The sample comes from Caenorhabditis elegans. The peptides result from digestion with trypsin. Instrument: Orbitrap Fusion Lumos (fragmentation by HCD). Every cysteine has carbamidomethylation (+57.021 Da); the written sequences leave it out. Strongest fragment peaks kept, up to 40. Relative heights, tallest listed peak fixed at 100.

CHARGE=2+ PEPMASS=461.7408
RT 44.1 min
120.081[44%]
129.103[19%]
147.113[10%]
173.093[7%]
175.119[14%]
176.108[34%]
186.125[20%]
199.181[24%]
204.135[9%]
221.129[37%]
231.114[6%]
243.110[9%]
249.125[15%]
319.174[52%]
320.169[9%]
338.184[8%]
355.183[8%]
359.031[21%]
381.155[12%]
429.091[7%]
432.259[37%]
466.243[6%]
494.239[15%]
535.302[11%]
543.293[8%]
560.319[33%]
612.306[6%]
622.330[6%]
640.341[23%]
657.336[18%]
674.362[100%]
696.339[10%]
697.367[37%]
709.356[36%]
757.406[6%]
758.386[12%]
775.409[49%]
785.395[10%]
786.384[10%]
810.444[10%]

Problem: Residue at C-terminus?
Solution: That is arginine (R).

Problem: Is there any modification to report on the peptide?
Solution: No, nothing to report.

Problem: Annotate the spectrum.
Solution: 120.081 imm F, 175.119 y1, 221.129 a2, 231.114 b2-H2O, 243.110 int. NQ, 249.125 b2, 319.174 y3, 432.259 y4, 543.293 y5-NH3, 560.319 y5, 657.336 y6-NH3, 674.362 y6, 757.406 y7-H2O, 758.386 y7-NH3, 775.409 y7

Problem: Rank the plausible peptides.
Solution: FTNQLGSR
Assignment confidence: 99%

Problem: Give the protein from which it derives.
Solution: GRounDhog (Hedgehog-like family) (grd-13, Q7Z2A9), residues 65 to 72; it is shared, with other genes numbering 1.

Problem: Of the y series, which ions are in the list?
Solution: y1, y3, y4, y5, y6 and y7.